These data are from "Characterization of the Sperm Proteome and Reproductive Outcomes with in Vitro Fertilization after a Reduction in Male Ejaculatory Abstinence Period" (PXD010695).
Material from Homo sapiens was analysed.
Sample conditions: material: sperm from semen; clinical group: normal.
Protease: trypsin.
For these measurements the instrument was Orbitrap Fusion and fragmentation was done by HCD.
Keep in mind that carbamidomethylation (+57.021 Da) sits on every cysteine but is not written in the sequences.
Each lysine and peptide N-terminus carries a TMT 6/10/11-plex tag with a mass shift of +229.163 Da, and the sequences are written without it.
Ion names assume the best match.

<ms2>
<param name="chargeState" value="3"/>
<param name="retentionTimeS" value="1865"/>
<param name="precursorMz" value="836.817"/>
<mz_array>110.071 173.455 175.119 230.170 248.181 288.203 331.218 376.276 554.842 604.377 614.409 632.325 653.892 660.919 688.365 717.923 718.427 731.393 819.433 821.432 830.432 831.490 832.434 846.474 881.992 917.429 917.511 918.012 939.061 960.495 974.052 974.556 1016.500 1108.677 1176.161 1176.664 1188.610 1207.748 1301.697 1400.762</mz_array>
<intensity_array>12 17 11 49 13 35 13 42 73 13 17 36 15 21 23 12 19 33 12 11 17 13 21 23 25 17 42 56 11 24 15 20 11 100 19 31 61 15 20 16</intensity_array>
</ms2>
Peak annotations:
y1	376.276
y5	1108.677
y5^2	554.842
y6	1207.748
y6^2	604.377
y7^2	660.919
y8^2	718.427
y12^2	939.061
b1	331.218
b3	632.325
b4	731.393
b5	832.434
b6	960.495
b8	1188.610
b9	1301.697
b10	1400.762
cleaved tag	230.170
Best candidate: TWDVTQLDIVPYKDK
Certainty: high
Modifications: only the fixed ones | Theoretical neutral mass: 2507.4244 Da | Protein: Dynein axonemal heavy chain 2 (DNAH2, Q9P225) | Organism: Homo sapiens | Observed mass: 2507.429 Da | Order taken from the database: W2-D3, P11-D14